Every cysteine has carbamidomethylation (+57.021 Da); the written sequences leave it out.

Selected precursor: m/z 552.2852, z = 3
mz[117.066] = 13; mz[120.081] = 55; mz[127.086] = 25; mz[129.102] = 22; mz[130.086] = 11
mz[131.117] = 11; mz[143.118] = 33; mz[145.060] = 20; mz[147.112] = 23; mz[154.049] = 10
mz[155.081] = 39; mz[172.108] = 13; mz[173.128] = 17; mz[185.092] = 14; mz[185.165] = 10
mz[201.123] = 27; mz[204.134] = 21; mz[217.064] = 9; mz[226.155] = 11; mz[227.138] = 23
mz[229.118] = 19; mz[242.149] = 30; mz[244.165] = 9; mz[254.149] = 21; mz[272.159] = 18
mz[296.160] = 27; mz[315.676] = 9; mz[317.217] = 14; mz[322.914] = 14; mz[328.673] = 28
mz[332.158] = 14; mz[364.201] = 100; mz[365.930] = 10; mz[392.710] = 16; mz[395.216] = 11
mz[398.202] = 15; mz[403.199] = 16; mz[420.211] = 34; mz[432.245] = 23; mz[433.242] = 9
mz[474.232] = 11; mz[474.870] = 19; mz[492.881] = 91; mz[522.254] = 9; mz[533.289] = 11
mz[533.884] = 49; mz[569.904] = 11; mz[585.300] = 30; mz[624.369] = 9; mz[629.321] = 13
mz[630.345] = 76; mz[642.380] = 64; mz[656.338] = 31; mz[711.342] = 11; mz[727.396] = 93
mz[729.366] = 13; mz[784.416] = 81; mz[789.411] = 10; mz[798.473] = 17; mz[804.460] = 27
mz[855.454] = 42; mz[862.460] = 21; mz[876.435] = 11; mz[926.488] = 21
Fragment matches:
- y1 +K, 147.112
- y2 +G, 204.134
- y4 +SE, 420.211
- y5 +I, 533.289
- y6 +P, 630.345
- y6²⁺, 315.676
- y7 +P, 727.396
- y7²⁺, 364.201
- y8 +G, 784.416
- y8²⁺, 392.710
- y9 +A, 855.454
- y10 +A, 926.488
- y13²⁺ +PSF, 629.321
- b2 +GS, 145.060
- b5 +PGV, 398.202
- y1-H2O, 129.102
- y1-NH3, 130.086
- b8-H2O, 711.342
- a2, 117.066
- internal PG-CO, 127.086
- internal PG, 155.081
- internal IS-CO, 173.128
- internal SP, 185.092
- internal IS, 201.123
- internal PGV, 254.149
- internal PSF, 332.158
- internal PSFA, 403.199
- internal PSFAA, 474.232
- internal PGVPSF, 585.300
- immonium F, 120.081
Suggested sequence: GSPGVPSFAAGPPISEGK
Assignment confidence: very high
Mods: none | Formula: C74H115N19O24 | Theoretical neutral mass: 1653.8362 Da | Error: -1.5 ppm | Matched intensity: 56% | Cleavages seen: 11 of 17 | Protein match: Corneodesmosin (CDSN, Q15517) | Taxon: Homo sapiens | Order taken from the database: G1-S2, P3-V5, P6-F8, S15-E16

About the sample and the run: The specimen is from Homo sapiens. Conditions of this sample: material: colorectal tissue, microdissected cells (FFPE); clinical group: normal mucosa. Proteolysis was carried out with trypsin. The technique used to fragment the peptides was HCD.